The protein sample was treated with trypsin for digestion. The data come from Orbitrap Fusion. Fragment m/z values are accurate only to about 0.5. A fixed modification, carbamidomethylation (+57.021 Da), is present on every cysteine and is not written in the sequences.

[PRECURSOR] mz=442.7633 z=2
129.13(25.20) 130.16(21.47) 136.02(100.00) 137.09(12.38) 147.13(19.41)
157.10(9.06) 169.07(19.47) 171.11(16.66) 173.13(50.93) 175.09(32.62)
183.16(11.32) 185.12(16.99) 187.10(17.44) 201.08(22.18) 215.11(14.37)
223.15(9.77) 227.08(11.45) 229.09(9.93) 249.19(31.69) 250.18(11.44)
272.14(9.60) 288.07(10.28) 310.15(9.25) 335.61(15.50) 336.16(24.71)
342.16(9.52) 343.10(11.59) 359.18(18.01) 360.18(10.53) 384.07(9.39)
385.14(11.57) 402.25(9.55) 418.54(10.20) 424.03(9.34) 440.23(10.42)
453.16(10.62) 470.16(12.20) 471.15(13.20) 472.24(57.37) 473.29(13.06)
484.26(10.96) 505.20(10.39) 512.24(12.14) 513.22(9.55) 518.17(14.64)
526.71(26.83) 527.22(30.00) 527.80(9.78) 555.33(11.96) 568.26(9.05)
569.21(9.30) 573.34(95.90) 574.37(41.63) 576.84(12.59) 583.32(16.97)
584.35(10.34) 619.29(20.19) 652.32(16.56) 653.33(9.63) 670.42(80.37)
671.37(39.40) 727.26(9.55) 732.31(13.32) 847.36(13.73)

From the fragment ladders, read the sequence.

The precursor has m/z 442.7633 and charge 2+, which gives a neutral mass of 883.512 Da.

Here is the y series, read from the C-terminus and starting from water plus a proton (19.018):
y1 175.09: +156.07 = R
y2 288.07: +112.98 = L/I
y3 359.18: +71.11 = A
y4 472.24: +113.06 = L/I
y5 573.34: +101.10 = T
y6 670.42: +97.08 = P
The whole peptide (MH+) lies 214.10 above the last y ion, matching possibly D + V, or L/I + T

That gives [214.10 Da]PTLALR; these steps do not settle the rest. Read L as L or I.

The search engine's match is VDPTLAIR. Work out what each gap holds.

Gap 214.10 -> VD (214.095)
Total: 883.513 Da calculated, 883.512 Da from the precursor.

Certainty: 99%
Peak identities: 157.10 is y1-H2O | 175.09 is y1 | 187.10 is a2 | 215.11 is b2 | 288.07 is y2 | 342.16 is y3-NH3 | 359.18 is y3 | 472.24 is y4 | 473.29 is y4 iso1 | 555.33 is y5-H2O | 573.34 is y5 | 574.37 is y5 iso1 | 670.42 is y6 | 671.37 is y6 iso1